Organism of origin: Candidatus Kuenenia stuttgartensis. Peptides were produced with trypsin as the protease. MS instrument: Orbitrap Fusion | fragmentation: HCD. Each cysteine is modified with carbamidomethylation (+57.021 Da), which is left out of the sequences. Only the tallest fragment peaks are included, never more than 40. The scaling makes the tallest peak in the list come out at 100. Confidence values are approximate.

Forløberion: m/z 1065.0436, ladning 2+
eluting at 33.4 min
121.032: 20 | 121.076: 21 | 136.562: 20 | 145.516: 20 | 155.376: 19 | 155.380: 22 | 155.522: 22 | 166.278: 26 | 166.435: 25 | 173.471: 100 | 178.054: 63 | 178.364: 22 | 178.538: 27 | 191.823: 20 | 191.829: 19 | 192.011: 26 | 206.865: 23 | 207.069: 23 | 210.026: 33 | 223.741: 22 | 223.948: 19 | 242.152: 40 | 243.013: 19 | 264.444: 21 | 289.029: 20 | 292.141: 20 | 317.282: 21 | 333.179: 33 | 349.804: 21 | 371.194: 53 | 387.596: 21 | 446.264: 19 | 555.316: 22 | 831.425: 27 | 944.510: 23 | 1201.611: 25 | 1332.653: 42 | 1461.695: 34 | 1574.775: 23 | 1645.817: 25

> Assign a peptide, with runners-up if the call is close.
LQEIALEMEQLEQQIGEK, almost certain, 99%

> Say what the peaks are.
371.194 = b3, 1332.653 = y11, 242.152 = b2, 1461.695 = y12, 333.179 = y3, 831.425 = y7, 1645.817 = y14, 1201.611 = y10, 1574.775 = y13, 944.510 = y8, 555.316 = b5, 446.264 = y4

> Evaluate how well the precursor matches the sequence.
The m/z should be 1065.0434 in theory, so the error is +0.2 ppm.

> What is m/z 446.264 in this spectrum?
m/z 446.264 represents y4, namely the last 4 residues (IGEK), charge 1+.

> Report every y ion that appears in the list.
y3, y4, y7, y8, y10, y11, y12, y13 and y14.

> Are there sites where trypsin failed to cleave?
No missed sites.